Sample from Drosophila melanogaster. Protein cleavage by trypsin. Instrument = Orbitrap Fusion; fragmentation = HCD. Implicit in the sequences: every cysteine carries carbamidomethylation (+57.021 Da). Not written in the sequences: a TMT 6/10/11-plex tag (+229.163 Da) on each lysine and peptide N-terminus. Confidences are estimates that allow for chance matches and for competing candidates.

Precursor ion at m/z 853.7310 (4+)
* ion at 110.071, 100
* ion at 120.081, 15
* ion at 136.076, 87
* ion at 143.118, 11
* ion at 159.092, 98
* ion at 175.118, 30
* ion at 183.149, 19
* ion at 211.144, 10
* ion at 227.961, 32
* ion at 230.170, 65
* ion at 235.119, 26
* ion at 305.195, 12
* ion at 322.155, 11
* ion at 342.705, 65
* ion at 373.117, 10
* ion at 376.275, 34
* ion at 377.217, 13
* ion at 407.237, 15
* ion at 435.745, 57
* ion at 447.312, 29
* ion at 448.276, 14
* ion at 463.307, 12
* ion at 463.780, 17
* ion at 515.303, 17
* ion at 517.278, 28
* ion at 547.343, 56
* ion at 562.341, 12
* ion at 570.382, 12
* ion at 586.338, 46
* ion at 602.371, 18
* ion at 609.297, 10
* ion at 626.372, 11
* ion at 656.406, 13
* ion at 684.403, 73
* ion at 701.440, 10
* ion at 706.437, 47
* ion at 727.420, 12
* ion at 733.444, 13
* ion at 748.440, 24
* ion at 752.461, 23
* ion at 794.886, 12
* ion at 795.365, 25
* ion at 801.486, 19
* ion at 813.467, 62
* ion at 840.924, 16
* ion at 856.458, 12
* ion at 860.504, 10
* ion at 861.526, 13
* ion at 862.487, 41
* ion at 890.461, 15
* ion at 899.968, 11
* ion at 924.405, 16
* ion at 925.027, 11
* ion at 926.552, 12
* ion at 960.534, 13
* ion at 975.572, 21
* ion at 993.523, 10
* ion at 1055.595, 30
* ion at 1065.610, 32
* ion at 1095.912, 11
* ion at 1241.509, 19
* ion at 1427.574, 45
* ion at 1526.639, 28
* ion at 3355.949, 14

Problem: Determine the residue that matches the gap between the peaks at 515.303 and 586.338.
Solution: gap=71.035; residue=alanine (A); residue mass=71.037

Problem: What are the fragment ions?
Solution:
y1 +K 376.275
y2 +A 447.312
y3 +D 562.341
y5 +SV 748.440
y6 +I 861.526
y10++ 752.461
y12++ +TD 860.504
y13++ +E 925.027
y14++ +A 960.534
y16++ +PL 1065.610
b3 +AVD 515.303
b4 +A 586.338
b6 +VQ 813.467
b7 +I 926.552
b8 +E 1055.595
cleaved tag 230.170

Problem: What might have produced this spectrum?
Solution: AVDAVQIEINPLAETDKGEVISVDAK
Chance of being right: 99%

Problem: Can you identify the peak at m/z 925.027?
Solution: Assignment for m/z 925.027: y13++, i.e. the last 13 residues (ETDKGEVISVDAK), charge 2+.

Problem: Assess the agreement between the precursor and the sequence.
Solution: Using the theoretical m/z of 853.7352, one obtains an error of -4.9 ppm.

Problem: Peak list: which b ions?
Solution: b3, b4, b6, b7 and b8.